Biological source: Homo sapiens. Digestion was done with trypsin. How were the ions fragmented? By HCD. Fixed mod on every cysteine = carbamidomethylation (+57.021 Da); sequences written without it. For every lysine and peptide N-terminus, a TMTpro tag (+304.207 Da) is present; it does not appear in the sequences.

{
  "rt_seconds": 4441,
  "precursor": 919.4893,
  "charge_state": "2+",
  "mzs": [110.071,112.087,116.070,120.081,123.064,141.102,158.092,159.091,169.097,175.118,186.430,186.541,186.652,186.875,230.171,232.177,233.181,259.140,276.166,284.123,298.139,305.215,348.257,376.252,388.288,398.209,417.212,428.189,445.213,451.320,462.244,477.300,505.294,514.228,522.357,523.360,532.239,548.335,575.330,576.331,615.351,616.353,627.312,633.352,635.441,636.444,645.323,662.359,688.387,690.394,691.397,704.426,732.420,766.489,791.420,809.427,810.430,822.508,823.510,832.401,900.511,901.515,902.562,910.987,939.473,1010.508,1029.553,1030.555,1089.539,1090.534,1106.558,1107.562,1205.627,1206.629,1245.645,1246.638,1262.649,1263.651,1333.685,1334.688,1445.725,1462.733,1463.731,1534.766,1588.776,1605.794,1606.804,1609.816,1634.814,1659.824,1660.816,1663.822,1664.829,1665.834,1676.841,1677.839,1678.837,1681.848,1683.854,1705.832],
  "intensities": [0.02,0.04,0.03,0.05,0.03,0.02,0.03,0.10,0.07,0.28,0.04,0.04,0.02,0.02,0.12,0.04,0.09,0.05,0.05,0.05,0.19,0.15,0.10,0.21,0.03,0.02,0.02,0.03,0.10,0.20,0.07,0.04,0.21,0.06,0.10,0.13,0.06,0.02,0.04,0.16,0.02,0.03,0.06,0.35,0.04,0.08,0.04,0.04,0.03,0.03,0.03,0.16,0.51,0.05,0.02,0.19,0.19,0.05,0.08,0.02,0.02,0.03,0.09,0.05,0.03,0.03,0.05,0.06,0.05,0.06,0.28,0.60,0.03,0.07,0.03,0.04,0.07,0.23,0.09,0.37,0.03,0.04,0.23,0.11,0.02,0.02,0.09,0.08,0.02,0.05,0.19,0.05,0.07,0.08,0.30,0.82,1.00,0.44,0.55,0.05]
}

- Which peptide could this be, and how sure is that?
  AEAGVPAEFSIWTR
Estimated confidence: very strong, 99%

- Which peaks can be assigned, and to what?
  y1 +R = 175.118 | y2 +T = 276.166 | y3 +W = 462.244 | y4 +I = 575.330 | y5 +S = 662.359 | y6 +F = 809.427 | y9 +PAE = 1106.558 | y10 +V = 1205.627 | y11 +G = 1262.649 | y12 +A = 1333.685 | y13 +E = 1462.733 | b1 +A = 376.252 | b2 +E = 505.294 | b3 +A = 576.331 | b4 +G = 633.352 | b5 +V = 732.420 | b7 +PA = 900.511 | b8 +E = 1029.553 | b10 +FS = 1263.651 | y1-NH3 = 158.092 | y2-NH3 = 259.140 | y6-H2O = 791.420 | y9-NH3 = 1089.539 | b10-H2O = 1245.645 | a1 = 348.257 | a2 = 477.300 | a3 = 548.335 | a5 = 704.426 | precursor-NH3++ = 910.987 | internal PAE = 298.139 | internal PAEFS = 532.239 | internal PAEFSI = 645.323 | immonium R-NH3 = 112.087 | immonium F = 120.081 | immonium W = 159.091 | cleaved tag = 305.215 | y6 13C = 810.430 | b8 13C = 1030.555 | y9-NH3 13C = 1090.534 | b10-H2O 13C = 1246.638

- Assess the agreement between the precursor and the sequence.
  The m/z calculates to 919.4920, so the error is -3.0 ppm.